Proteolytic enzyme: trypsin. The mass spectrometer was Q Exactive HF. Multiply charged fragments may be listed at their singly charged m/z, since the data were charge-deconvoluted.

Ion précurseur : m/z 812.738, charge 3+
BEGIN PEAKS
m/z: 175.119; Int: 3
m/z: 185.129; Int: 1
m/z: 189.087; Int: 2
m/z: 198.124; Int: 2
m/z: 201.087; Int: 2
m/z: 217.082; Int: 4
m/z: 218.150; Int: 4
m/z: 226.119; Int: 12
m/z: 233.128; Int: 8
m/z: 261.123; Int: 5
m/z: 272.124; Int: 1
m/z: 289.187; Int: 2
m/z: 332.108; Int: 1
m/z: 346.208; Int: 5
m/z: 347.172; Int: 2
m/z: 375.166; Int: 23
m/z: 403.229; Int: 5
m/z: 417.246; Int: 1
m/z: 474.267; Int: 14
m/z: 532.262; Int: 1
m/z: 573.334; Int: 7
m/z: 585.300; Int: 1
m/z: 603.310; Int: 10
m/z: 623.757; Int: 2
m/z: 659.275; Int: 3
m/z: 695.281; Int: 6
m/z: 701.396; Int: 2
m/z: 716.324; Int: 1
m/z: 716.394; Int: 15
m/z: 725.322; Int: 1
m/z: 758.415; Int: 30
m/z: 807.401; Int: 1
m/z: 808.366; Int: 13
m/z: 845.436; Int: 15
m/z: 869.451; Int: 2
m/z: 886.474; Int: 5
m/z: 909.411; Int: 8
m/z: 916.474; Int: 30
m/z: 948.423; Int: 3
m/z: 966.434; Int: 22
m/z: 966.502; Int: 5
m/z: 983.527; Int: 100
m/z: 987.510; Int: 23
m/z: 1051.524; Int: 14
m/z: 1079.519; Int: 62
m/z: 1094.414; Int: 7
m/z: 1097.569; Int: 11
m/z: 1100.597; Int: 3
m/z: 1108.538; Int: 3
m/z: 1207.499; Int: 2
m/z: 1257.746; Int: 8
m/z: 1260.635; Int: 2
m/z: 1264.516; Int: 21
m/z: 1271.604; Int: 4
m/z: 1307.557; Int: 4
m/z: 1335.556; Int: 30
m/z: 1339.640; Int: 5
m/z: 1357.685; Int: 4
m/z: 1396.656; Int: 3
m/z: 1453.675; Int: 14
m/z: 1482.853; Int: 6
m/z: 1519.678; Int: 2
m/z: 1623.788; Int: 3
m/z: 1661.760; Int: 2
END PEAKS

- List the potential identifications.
  [Gln->pyro-Glu]-QMDVTHLTGLPYNPQGQGIVER, 99%

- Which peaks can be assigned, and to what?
  y1	175.119
internal PQ-CO	198.124
internal PQ	226.119
internal PY-CO	233.128
internal PY	261.123
internal PYN	375.166
y3	403.229
y5	573.334
b6	695.281
y6	701.396
y7	758.415
b7	808.366
y8-NH3	869.451
y8	886.474
b8	909.411
b9-H2O	948.423
b9	966.434
y9-NH3	966.502
y9	983.527
a10	1051.524
b10	1079.519
y10	1097.569
y11	1260.635
b12	1339.640
y12	1357.685
b13	1453.675
b15-NH3	1661.760

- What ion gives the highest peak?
  m/z 983.527 is assigned as y9, that is, the last 9 residues (PQGQGIVER), charge 1+.